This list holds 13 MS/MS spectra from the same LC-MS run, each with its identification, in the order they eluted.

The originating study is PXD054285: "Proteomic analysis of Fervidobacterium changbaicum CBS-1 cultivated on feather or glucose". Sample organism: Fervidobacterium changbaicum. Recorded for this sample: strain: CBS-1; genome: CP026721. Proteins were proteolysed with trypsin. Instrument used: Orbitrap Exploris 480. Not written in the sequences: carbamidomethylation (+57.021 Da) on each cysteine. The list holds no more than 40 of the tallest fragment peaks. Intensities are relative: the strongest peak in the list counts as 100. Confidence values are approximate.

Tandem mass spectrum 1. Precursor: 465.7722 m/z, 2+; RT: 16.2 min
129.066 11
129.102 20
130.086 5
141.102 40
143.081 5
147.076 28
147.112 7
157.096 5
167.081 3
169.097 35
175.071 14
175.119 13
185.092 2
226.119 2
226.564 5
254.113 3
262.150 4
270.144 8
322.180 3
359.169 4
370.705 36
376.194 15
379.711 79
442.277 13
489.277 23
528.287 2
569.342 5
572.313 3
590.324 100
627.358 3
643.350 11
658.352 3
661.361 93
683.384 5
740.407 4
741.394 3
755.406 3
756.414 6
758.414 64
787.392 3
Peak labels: 147.112 y1+ +K, 661.361 y6+, 569.342 b5+, 683.384 b6+ +N, 129.102 y1-H2O+, 130.086 y1-NH3+, 643.350 y6-H2O+, 322.180 y6-H2O++, 756.414 y7-H2O+
Top candidate: RLLGENTK (0.95)
Modifications: none
Calculated monoisotopic mass: 929.5294 Da
Precursor mass error: +0.4 ppm
Bonds covered: 4 of 7
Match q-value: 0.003
Observed mass: 929.530 Da

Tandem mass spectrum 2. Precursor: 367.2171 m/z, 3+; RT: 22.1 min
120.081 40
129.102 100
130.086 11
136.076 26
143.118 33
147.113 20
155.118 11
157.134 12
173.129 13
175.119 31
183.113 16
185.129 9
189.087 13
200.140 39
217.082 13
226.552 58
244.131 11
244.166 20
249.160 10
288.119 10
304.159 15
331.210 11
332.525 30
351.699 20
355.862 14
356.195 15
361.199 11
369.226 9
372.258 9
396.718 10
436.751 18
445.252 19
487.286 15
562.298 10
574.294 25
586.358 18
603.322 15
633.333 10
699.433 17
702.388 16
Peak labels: 147.113 y1+ +K, 244.166 y2+ +P, 372.258 y3+ +K, 487.286 y4+ +D, 586.358 y5+ +V, 699.433 y6+ +L, 185.129 b2+ +IA, 129.102 y1-H2O+, 130.086 y1-NH3+, 157.134 a2+
Top candidate: IASELVDKPK (0.99)
Modifications: none
Calculated monoisotopic mass: 1098.6285 Da
Precursor mass error: +0.9 ppm
Bonds covered: 7 of 9
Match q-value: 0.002
Observed mass: 1098.629 Da
Likely interfering peptide: NLGLKENGVR [z=3] - 175.119 y1+, 331.210 y3+, 445.252 y4+, 574.294 y5+, 702.388 y6+

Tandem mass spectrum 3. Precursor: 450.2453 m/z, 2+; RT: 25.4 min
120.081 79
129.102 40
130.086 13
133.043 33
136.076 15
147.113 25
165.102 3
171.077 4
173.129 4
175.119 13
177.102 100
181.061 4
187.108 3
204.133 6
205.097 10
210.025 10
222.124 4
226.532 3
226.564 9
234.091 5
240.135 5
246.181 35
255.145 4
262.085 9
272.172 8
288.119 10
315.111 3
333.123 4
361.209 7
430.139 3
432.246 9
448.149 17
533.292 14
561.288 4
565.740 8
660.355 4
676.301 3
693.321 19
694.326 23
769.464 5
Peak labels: 147.113 y1+ +K, 204.133 y2+ +G, 561.288 y5+ +DEL, 660.355 y6+ +V, 240.135 b2+ +[Gln->pyro-Glu]-QK, 129.102 y1-H2O+, 130.086 y1-NH3+, 187.108 y2-NH3+, 222.124 b2-H2O+
Top candidate: [Gln->pyro-Glu]-QKVDELGK (0.90)
Modifications: cyclisation to pyroglutamate on the N-terminus
Calculated monoisotopic mass: 898.4760 Da
Precursor mass error: +0.1 ppm
Bonds covered: 4 of 7
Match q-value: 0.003
Observed mass: 898.476 Da

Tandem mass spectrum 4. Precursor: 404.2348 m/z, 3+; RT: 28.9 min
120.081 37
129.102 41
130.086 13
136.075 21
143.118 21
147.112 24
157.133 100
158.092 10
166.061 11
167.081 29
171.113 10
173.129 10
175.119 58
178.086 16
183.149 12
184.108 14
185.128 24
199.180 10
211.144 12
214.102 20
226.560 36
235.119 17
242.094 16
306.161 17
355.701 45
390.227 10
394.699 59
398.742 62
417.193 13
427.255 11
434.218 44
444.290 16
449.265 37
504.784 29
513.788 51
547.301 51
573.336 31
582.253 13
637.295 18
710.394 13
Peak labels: 175.119 y1+ +R, 398.742 y7++, 449.265 y8++ +T, 513.788 y9++ +E, 185.128 b2+ +AI, 158.092 y1-NH3+, 390.227 y7-NH3++, 504.784 y9-H2O++, 157.133 a2+
Top candidate: AIETPASPIRR (0.90)
Modifications: none
Calculated monoisotopic mass: 1209.6830 Da
Precursor mass error: -0.3 ppm
Bonds covered: 4 of 10
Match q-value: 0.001
Observed mass: 1209.683 Da

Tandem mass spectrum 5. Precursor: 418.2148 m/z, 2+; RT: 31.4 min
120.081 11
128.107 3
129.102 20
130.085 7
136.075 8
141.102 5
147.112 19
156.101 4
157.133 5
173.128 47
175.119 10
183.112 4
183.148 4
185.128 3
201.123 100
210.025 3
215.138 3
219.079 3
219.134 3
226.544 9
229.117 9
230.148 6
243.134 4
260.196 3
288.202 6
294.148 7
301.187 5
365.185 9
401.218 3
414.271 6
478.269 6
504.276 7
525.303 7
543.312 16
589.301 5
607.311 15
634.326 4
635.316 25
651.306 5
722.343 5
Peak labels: 147.112 y1+ +K, 294.148 y2+ +M[Oxidation], 365.185 y3+ +A, 478.269 y4+ +L, 607.311 y5+ +E, 229.117 b2+ +DI, 129.102 y1-H2O+, 130.085 y1-NH3+, 230.148 y2-CH4SO+, 301.187 y3-CH4SO+, 414.271 y4-CH4SO+, 543.312 y5-CH4SO+, 589.301 y5-H2O+, 201.123 a2+, 157.133 LA-CO internal, 185.128 LA internal, 215.138 IE-CO internal, 219.079 AM[Oxidation] internal, 243.134 IE internal
Top candidate: DIELAM[Oxidation]K (0.99)
Modifications: oxidation on M6
Calculated monoisotopic mass: 834.4157 Da
Precursor mass error: -0.8 ppm
Bonds covered: 5 of 6
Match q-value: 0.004
Observed mass: 834.415 Da

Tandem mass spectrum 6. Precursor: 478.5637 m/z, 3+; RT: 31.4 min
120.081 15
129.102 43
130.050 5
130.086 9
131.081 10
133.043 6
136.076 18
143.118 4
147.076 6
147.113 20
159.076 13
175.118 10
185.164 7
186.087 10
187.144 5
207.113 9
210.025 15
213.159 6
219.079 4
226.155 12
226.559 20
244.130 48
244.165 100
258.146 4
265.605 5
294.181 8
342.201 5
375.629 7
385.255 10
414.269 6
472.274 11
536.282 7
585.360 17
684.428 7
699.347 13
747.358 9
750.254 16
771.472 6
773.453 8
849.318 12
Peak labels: 147.113 y1+ +K, 244.165 y2+ +P, 472.274 y4+ +LD, 585.360 y5+ +I, 684.428 y6+ +V, 750.254 b6+, 375.629 b6++, 849.318 b7+ +V, 129.102 y1-H2O+, 130.086 y1-NH3+, 226.155 y2-H2O+, 133.043 a1+, 342.201 EVI internal
Top candidate: CKDCGEVILDPK (0.90)
Modifications: only the fixed ones
Calculated monoisotopic mass: 1432.6690 Da
Precursor mass error: +0.2 ppm
Bonds covered: 5 of 11
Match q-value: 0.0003
Observed mass: 1432.669 Da

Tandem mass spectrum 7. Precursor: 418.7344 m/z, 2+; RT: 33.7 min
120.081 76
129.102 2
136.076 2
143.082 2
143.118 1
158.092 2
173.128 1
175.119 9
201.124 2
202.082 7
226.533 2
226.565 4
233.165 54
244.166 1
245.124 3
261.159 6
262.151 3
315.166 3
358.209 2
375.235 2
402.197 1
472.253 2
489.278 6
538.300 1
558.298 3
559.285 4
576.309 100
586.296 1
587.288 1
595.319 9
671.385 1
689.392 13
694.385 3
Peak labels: 175.119 y1+ +R, 262.151 y2+ +S, 375.235 y3+ +L, 489.278 y4+ +N, 576.309 y5+ +S, 689.392 y6+ +I, 261.159 b2+ +FI, 158.092 y1-NH3+, 245.124 y2-NH3+, 358.209 y3-NH3+, 472.253 y4-NH3+, 559.285 y5-NH3+, 671.385 y6-H2O+, 233.165 a2+, 173.128 IS-CO internal, 201.124 IS internal, 202.082 SN internal, 315.166 ISN internal, 402.197 SNLS internal, 120.081 F immonium
Top candidate: FISNLSR (0.99)
Modifications: none
Calculated monoisotopic mass: 835.4552 Da
Precursor mass error: -1.1 ppm
Bonds covered: 6 of 6
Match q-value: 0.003
Observed mass: 835.454 Da

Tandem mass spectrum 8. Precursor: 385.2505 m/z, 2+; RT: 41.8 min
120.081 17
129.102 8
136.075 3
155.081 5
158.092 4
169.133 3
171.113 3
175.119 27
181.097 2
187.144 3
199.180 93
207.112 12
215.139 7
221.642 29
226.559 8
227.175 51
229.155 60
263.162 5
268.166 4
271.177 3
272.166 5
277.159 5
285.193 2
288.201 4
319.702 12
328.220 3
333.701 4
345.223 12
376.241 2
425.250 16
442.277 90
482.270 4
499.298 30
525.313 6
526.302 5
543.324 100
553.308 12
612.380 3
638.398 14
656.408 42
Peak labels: 175.119 y1+ +R, 288.201 y2+ +L, 345.223 y3+ +G, 442.277 y4+ +P, 221.642 y4++, 543.324 y5+ +T, 272.166 y5++, 656.408 y6+ +L, 227.175 b2+ +IL, 328.220 b3+ +T, 158.092 y1-NH3+, 271.177 y2-NH3+, 425.250 y4-NH3+, 525.313 y5-H2O+, 526.302 y5-NH3+, 263.162 y5-H2O++, 638.398 y6-H2O+, 319.702 y6-H2O++, 199.180 a2+, 376.241 precursor-H2O++, 155.081 PG internal, 171.113 GL internal, 187.144 LT-CO internal, 215.139 LT internal, 268.166 PGL internal
Top candidate: ILTPGLR (0.99)
Modifications: none
Calculated monoisotopic mass: 768.4858 Da
Precursor mass error: +0.9 ppm
Bonds covered: 6 of 6
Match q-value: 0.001
Observed mass: 768.486 Da

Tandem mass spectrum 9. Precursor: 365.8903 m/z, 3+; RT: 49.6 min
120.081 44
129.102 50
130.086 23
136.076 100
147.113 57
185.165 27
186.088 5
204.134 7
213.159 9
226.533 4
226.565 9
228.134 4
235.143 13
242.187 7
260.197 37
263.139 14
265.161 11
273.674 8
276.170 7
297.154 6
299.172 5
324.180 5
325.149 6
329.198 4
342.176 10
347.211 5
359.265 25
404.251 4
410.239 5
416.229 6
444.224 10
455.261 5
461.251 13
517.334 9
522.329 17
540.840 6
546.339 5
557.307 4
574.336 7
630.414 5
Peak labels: 147.113 y1+ +K, 260.197 y2+ +L, 359.265 y3+ +V, 522.329 y4+ +Y, 276.170 b2+ +FK, 347.211 b3+ +A, 461.251 b4+ +N, 574.336 b5+ +I, 129.102 y1-H2O+, 130.086 y1-NH3+, 242.187 y2-H2O+, 329.198 b3-H2O+, 444.224 b4-NH3+, 557.307 b5-NH3+, 546.339 a5+, 185.165 VL-CO internal, 186.088 AN internal, 213.159 VL internal, 228.134 NI internal, 235.143 YV-CO internal, 263.139 YV internal, 299.172 ANI internal, 120.081 F immonium, 136.076 Y immonium
Top candidate: FKANIYVLK (0.99)
Modifications: none
Calculated monoisotopic mass: 1094.6488 Da
Precursor mass error: +0.2 ppm
Bonds covered: 7 of 8
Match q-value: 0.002
Observed mass: 1094.649 Da

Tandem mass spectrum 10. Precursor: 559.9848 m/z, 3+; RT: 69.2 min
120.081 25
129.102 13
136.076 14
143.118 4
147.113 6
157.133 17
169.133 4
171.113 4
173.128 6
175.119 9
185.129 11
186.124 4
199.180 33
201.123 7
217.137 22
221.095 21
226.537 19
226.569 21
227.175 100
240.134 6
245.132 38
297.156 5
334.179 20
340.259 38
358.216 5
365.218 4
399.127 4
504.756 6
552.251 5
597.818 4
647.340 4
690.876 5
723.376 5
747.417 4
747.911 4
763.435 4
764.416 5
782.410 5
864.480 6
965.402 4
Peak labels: 147.113 y1+ +K, 365.218 y3+ +FA, 763.435 y7+, 864.480 y8+ +T, 597.818 y11++ +SDK, 690.876 y13++ +SV, 747.417 y14++ +I, 185.129 b2+ +AL, 129.102 y1-H2O+, 201.123 y2-NH3+, 157.133 a2+, 120.081 F immonium
Top candidate: ALISVSDKTGIVEFAK (0.90)
Modifications: none
Calculated monoisotopic mass: 1676.9349 Da
Precursor mass error: -1.4 ppm
Bonds covered: 7 of 15
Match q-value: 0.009
Observed mass: 1676.933 Da

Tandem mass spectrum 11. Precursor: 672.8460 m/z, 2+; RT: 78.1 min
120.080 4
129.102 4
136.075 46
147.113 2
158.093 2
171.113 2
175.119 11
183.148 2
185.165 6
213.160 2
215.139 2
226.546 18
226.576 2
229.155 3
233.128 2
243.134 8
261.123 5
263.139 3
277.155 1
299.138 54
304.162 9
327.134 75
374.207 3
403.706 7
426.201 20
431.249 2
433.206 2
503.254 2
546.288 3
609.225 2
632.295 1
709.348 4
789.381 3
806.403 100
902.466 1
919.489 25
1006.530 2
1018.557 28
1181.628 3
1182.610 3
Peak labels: 175.119 y1+ +R, 304.162 y2+ +E, 433.206 y3+ +E, 546.288 y4+ +I, 709.348 y5+ +Y, 806.403 y6+ +P, 403.706 y6++, 919.489 y7+ +I, 1018.557 y8+ +V, 1181.628 y9+ +Y, 327.134 b2+ +YY, 426.201 b3+ +V, 158.093 y1-NH3+, 789.381 y6-NH3+, 902.466 y7-NH3+, 299.138 a2+, 185.165 VI-CO internal, 213.160 VI internal, 215.139 IE-CO internal, 233.128 PY-CO internal, 243.134 IE internal, 261.123 PY internal, 263.139 YV internal, 277.155 YI internal, 374.207 IPY internal, 503.254 PYIE internal, 632.295 PYIEE internal, 136.075 Y immonium
Top candidate: YYVIPYIEER (0.99)
Modifications: none
Calculated monoisotopic mass: 1343.6762 Da
Precursor mass error: +1.0 ppm
Bonds covered: 9 of 9
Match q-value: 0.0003
Observed mass: 1343.677 Da

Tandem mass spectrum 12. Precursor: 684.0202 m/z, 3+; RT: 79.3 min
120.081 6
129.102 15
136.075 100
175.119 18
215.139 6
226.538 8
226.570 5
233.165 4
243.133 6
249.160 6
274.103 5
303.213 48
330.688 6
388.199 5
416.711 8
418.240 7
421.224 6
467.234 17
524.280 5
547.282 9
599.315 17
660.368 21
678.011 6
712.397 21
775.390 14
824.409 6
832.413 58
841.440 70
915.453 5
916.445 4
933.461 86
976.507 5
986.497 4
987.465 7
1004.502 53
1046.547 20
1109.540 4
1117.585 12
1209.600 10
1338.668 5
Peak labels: 175.119 y1+ +R, 303.213 y2+ +K, 418.240 y3+ +D, 547.282 y4+ +E, 660.368 y5+ +L, 330.688 y5++, 775.390 y6+ +D, 388.199 y6++, 832.413 y7+ +G, 416.711 y7++, 933.461 y8+ +T, 467.234 y8++, 1046.547 y9+ +L, 1209.600 y10+ +Y, 599.315 b6+, 712.397 b7+ +L, 841.440 b8+ +E, 421.224 b8++, 1004.502 b9+ +Y, 1117.585 b10+ +L, 915.453 y8-H2O+, 824.409 b8-NH3+, 986.497 b9-H2O+, 976.507 a9+, 678.011 precursor-H2O+++, 215.139 LT internal, 243.133 LE internal, 274.103 TGD internal, 136.075 Y immonium
Top candidate: KGENGLLEYLTGDLEDKR (0.99)
Modifications: none
Calculated monoisotopic mass: 2049.0378 Da
Precursor mass error: +0.4 ppm
Bonds covered: 12 of 17
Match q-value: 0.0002
Observed mass: 2049.039 Da

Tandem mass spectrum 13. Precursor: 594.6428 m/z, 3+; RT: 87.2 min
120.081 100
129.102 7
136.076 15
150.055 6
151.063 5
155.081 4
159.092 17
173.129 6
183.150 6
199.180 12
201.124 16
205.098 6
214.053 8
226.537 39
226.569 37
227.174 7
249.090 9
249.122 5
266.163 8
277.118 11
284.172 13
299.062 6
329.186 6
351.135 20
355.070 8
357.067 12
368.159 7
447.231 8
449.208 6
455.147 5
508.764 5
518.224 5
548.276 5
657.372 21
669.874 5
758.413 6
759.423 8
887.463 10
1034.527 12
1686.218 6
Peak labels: 284.172 y2+ +HK, 447.231 y3+ +Y, 657.372 y5+ +PL, 329.186 y5++, 758.413 y6+ +T, 887.463 y7+ +E, 1034.527 y8+ +F, 249.090 b2+ +TM[Oxidation], 449.208 b4+ +SL, 548.276 b5+ +V, 129.102 y1-H2O+, 266.163 y2-H2O+, 508.764 y8-H2O++, 173.129 SL-CO internal, 201.124 SL internal, 249.122 FE-CO internal, 277.118 FE internal, 120.081 F immonium, 136.076 Y immonium
Top candidate: TM[Oxidation]SLVSIFETPLYHK (0.99)
Modifications: oxidation on M2
Calculated monoisotopic mass: 1780.9070 Da
Precursor mass error: -0.2 ppm
Bonds covered: 9 of 14
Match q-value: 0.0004
Observed mass: 1780.907 Da